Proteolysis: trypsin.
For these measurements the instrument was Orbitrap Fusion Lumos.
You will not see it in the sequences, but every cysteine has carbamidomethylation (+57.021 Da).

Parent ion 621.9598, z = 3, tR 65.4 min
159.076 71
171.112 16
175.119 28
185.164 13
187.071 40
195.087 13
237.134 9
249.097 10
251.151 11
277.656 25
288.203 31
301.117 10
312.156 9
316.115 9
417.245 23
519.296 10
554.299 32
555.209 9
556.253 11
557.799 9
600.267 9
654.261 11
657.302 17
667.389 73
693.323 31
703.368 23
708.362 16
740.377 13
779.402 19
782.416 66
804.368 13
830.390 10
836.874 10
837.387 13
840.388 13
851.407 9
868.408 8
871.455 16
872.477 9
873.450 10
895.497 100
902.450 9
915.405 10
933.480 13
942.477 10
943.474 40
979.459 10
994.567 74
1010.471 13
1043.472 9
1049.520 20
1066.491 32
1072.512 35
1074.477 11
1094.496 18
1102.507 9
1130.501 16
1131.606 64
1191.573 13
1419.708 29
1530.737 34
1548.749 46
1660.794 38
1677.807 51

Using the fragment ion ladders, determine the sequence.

In neutral form, the 3+ precursor at m/z 621.9598 has a mass of 1862.858 Da.

y ladder as read from the C-terminus, with water plus a proton (19.018) as the base:
y1 175.119: +156.101 = R
y2 288.203: +113.084 = L/I
y3 417.245: +129.042 = E
y4 554.299: +137.054 = H
y5 667.389: +113.090 = L/I
y6 782.416: +115.027 = D
y7 895.497: +113.081 = L/I
y8 994.567: +99.070 = V
y ion 1419.708: +425.141 = a stretch of undetermined residues
y ion 1548.749: +129.041 = E
y ion 1677.807: +129.058 = E
Gap between the last y ion and the whole peptide (MH+): 186.06 = a gap that fits A + D, or E + G (order open)

From a start of one proton (1.007), the b ions read from the N-terminal end:
b ion 187.071: +186.064 = a gap that fits W, or A + D, or E + G (order open)
b ion 316.115: +129.044 = E

Putting the steps together: {186.064}EE{425.141}VLDLHELR. This is not a full sequence. L = Leu or Ile.

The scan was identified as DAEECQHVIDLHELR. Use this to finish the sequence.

- DA: calculated 186.064, observed 186.064
- C(cam)QH: calculated 425.148, observed 425.141
The whole peptide comes to 1862.858 Da, against 1862.858 measured.

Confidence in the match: 99%
What each peak is: 895.497 (y7), 994.567 (y8), 667.389 (y5), 159.076 (a2), 782.416 (y6), 1677.807 (y13), 1548.749 (y12), 187.071 (b2), 1660.794 (y13-NH3), 1530.737 (y12-H2O), 554.299 (y4), 288.203 (y2), 1419.708 (y11), 175.119 (y1), 277.656 (y4^2), 417.245 (y3), 251.151 (internal LH), 836.874 (b14-NH3^2), 830.390 (y13-H2O^2), 557.799 (y9-NH3^2), 237.134 (internal HV), 316.115 (b3)